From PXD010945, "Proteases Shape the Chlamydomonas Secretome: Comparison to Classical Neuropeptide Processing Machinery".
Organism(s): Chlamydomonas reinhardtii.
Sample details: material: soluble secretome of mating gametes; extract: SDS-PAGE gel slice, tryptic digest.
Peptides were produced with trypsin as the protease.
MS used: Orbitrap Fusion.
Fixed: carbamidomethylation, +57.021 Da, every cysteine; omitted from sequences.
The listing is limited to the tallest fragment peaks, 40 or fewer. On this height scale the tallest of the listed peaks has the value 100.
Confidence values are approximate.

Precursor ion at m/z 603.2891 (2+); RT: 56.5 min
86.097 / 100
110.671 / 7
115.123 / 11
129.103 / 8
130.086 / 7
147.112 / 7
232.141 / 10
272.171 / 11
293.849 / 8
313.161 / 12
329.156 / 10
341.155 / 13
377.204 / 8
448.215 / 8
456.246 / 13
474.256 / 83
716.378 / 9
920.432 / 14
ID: GDLGM[Oxidation]EIPTEK [firm, 99%]
PTMs: oxidation on M5
Calculated mass: 1204.5646 Da
Matched intensity: 74%
Source protein: Pyruvate kinase (CHLRE_12g533550v5, A8IVR6)
Location: 263-273
Taxon: Chlamydomonas reinhardtii
Observed mass: 1204.564 Da
Peak labels: {"147.112": "y1 +K", "377.204": "y3 +TE", "474.256": "y4 +P", "716.378": "y6 +EI", "920.432": "y8 +GM[Oxidation]", "129.103": "y1-H2O", "130.086": "y1-NH3", "456.246": "y4-H2O", "86.097": "Imm-L/I"}